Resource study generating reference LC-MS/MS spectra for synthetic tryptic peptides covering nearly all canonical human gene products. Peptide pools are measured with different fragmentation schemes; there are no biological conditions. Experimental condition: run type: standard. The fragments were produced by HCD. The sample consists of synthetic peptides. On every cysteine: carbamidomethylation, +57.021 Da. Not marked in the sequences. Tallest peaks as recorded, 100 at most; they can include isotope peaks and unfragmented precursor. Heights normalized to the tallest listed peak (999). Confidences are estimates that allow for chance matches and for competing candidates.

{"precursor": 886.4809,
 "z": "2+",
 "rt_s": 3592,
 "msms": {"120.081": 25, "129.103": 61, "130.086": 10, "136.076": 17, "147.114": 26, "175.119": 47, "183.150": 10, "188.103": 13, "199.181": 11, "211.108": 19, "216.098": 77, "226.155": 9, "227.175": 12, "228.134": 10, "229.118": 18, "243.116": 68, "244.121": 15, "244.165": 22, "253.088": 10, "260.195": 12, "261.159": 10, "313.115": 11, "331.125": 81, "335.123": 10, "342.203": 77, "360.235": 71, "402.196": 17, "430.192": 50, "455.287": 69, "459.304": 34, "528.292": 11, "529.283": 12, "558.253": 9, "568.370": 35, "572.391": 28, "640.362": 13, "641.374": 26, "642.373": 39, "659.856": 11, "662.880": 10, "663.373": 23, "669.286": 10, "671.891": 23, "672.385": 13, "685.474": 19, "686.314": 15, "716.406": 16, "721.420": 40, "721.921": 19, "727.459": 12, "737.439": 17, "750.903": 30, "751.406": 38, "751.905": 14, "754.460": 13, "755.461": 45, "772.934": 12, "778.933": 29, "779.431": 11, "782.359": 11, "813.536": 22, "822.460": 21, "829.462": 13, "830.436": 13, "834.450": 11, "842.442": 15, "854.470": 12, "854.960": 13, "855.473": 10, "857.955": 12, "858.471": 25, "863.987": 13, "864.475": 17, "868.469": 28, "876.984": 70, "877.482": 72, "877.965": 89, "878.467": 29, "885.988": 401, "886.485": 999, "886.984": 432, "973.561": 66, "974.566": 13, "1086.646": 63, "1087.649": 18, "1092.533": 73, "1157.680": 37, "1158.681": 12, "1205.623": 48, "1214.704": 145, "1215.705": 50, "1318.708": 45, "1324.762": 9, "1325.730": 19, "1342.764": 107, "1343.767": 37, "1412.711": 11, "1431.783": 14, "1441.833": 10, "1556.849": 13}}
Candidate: NTDVQGALCQLLVGKR, high, 99%
Molecular formula: C74H130N24O24S
Monoisotopic mass: 1770.9411 Da
Mass error: +3.5 ppm
Explained intensity: 31%
Bond coverage: 14 of 15
Neutral mass: 1770.947 Da
Identified fragments: 175.119 -> y1, 188.103 -> a2, 199.181 -> int(LL-CO), 216.098 -> b2, 227.175 -> int(LL), 228.134 -> int(VQ), 313.115 -> b3-H2O, 331.125 -> b3, 360.235 -> y3, 402.196 -> a4, 430.192 -> b4, 459.304 -> y4, 558.253 -> b5, 572.391 -> y5, 663.373 -> y12-NH3^2, 669.286 -> b7-NH3, 671.891 -> y12^2, 685.474 -> y6, 686.314 -> b7, 721.420 -> y13^2, 721.921 -> y13^2 iso1, 778.933 -> y14^2, 779.431 -> y14^2 iso1, 782.359 -> b8-NH3, 813.536 -> y7, 829.462 -> y15^2, 877.965 -> precursor-NH3^2, 878.467 -> precursor-NH3^2 iso1, 973.561 -> y8, 974.566 -> y8 iso1, 1086.646 -> y9, 1087.649 -> y9 iso1, 1157.680 -> y10, 1158.681 -> y10 iso1, 1214.704 -> y11, 1215.705 -> y11 iso1, 1325.730 -> y12-NH3, 1342.764 -> y12, 1343.767 -> y12 iso1, 1412.711 -> b13, 1441.833 -> y13, 1556.849 -> y14